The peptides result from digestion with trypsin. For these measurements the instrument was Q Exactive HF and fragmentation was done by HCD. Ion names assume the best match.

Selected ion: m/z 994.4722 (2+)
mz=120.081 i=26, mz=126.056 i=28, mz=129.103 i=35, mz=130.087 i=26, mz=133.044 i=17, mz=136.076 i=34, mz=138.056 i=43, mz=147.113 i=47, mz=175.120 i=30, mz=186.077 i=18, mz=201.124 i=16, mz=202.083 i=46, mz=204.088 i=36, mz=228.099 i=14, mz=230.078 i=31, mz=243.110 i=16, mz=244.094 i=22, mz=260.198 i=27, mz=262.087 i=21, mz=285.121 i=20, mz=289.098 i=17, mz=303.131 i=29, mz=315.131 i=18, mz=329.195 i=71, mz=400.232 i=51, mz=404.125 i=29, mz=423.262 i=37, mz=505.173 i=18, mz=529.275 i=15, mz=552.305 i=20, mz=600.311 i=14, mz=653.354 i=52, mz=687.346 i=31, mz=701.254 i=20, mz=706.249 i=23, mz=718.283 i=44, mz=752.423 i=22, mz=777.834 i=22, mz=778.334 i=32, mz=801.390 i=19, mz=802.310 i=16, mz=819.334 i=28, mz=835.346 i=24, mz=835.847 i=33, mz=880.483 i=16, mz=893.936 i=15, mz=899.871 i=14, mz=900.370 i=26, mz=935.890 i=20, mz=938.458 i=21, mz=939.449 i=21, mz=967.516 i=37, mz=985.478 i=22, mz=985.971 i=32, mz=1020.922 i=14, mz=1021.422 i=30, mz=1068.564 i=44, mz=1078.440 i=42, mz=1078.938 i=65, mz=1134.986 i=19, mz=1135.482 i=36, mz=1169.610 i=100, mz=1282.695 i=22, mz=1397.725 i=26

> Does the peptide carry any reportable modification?
Yes, the peptide is modified: carbamidomethylation on C4.

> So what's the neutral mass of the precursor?
1986.930 Da, calculated as (m/z − 1.00728) × 2.

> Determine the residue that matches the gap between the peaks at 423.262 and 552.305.
gap=129.043; residue=glutamate (E); residue mass=129.043

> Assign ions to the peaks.
y1-18 = 129.103, y1-17 = 130.087, immonium C(cam) = 133.044, immonium Y = 136.076, y1 = 147.113, internal-VT = 201.124, b2 = 202.083, internal-QD = 244.094, y2 = 260.198, internal-TC(cam) = 262.087, b3-18 = 285.121, internal-C(cam)Q = 289.098, b3 = 303.131, internal-C(cam)QD = 404.125, y3 = 423.262, internal-TC(cam)QD = 505.173, y4 = 552.305, y5 = 653.354, b6 = 706.249, y6 = 752.423, b7-17 = 802.310, b7 = 819.334, y7 = 880.483, y15^2 = 893.936, y8 = 967.516, b9 = 1021.422, y9 = 1068.564, y10 = 1169.610, y11 = 1282.695, y12 = 1397.725

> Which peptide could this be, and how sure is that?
{"SNTC(cam)QDITTSQVTEYIK": "99%"}

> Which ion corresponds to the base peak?
The ion at m/z 1169.610 is y10, corresponding to the last 10 residues (TTSQVTEYIK), charge 1+.